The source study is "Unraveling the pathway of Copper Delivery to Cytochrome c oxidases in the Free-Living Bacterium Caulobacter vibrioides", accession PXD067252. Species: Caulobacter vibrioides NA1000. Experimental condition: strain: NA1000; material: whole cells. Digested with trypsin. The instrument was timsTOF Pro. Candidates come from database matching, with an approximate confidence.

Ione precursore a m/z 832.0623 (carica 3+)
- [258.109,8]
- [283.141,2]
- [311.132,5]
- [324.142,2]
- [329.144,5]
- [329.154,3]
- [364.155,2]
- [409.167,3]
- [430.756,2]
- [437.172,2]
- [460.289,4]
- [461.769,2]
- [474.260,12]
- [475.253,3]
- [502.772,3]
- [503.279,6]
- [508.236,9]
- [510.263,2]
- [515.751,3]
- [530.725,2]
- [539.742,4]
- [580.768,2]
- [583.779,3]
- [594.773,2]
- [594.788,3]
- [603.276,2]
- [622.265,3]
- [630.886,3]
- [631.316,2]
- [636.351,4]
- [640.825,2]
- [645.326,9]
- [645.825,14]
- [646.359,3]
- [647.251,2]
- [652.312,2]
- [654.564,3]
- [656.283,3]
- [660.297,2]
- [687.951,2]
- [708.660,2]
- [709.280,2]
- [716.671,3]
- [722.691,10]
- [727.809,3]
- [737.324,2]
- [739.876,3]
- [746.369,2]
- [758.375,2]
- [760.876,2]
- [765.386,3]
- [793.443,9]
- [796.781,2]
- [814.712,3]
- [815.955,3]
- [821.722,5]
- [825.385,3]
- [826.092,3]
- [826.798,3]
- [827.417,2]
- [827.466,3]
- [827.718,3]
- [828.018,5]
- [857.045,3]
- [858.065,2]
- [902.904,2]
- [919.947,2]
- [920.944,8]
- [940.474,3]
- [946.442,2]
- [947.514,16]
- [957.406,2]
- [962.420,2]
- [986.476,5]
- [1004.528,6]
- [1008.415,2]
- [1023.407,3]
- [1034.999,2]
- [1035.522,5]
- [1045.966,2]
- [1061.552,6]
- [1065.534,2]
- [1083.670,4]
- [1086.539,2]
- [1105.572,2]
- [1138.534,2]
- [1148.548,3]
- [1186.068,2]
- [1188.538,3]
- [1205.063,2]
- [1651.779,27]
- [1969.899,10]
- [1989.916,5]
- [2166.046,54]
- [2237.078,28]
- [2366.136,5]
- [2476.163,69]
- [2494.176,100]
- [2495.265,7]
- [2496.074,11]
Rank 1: QEAPVMWHPEPMGGPGFWALTR
Certainty: very strong, 99%
Other possibilities: none in contention
Calculated monoisotopic mass: 2493.1722 Da
Error: -2.9 ppm
Matched intensity: 52%
Observed mass: 2493.165 Da
Annotated peaks:
m/z 258.109: b2+
m/z 311.132: b3-H2O+
m/z 329.144: b3+
m/z 409.167: b4-NH3+
m/z 460.289: y4+
m/z 474.260: y8++
m/z 502.772: y9++
m/z 508.236: b5-NH3+
m/z 603.276: b10++
m/z 645.326: y12++
m/z 645.825: y12++ isotope
m/z 646.359: y5+
m/z 722.691: y19+++
m/z 737.324: b13-NH3++
m/z 746.369: y20+++
m/z 758.375: y14++
m/z 793.443: y6+
m/z 919.947: y16++
m/z 947.514: y8+
m/z 962.420: b8-NH3+
m/z 1004.528: y9+
m/z 1034.999: y18++
m/z 1061.552: y10+
m/z 1969.899: y17+
m/z 2166.046: y19+
m/z 2237.078: y20+
m/z 2366.136: y21+
m/z 2494.176: parent+